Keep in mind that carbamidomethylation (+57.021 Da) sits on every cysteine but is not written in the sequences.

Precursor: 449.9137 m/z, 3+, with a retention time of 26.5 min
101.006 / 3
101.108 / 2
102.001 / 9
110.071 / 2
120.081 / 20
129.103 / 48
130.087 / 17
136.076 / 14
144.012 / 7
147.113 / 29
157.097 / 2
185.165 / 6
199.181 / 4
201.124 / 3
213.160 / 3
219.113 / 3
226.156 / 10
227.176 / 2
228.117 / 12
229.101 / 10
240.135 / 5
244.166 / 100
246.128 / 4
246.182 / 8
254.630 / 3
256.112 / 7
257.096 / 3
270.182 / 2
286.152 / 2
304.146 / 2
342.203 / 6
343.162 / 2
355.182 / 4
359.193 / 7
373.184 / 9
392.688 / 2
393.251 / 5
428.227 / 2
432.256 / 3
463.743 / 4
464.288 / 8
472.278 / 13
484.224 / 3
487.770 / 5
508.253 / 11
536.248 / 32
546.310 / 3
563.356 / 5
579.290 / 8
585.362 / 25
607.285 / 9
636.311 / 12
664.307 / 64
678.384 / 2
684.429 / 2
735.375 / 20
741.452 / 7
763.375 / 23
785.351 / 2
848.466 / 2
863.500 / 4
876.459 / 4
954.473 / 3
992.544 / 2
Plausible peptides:
1. RESYAGVILDPK - almost certain
Modifications: none
Calculated mass: 1346.7194 Da
Protein: Complement C5 (C5, P06684)
Residues: 940-951
Protein's organism: Mus musculus
Neutral mass: 1346.719 Da
Order not fixed by the main ion series: R1-E2
Annotated peaks: 101.108 -> imm. K | 129.103 -> y1-H2O | 130.087 -> y1-NH3 | 136.076 -> imm. Y | 147.113 -> y1 | 157.097 -> int. GV | 185.165 -> int. VI-CO | 199.181 -> int. IL-CO | 213.160 -> int. VI | 226.156 -> y2-H2O | 227.176 -> int. IL | 244.166 -> y2 | 270.182 -> int. GVI | 286.152 -> b2 | 304.146 -> b5^2+ | 342.203 -> int. ILD | 359.193 -> y3 | 373.184 -> b3 | 472.278 -> y4 | 508.253 -> a4 | 536.248 -> b4 | 579.290 -> a5 | 585.362 -> y5 | 607.285 -> b5 | 636.311 -> a6 | 664.307 -> b6 | 684.429 -> y6 | 735.375 -> a7 | 741.452 -> y7 | 763.375 -> b7 | 848.466 -> a8 | 876.459 -> b8

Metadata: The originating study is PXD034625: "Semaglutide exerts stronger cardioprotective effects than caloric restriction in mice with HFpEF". Source organism: Mus musculus. Recorded for this sample: material: blood plasma. Digestion enzyme: trypsin. Dissociation method: HCD.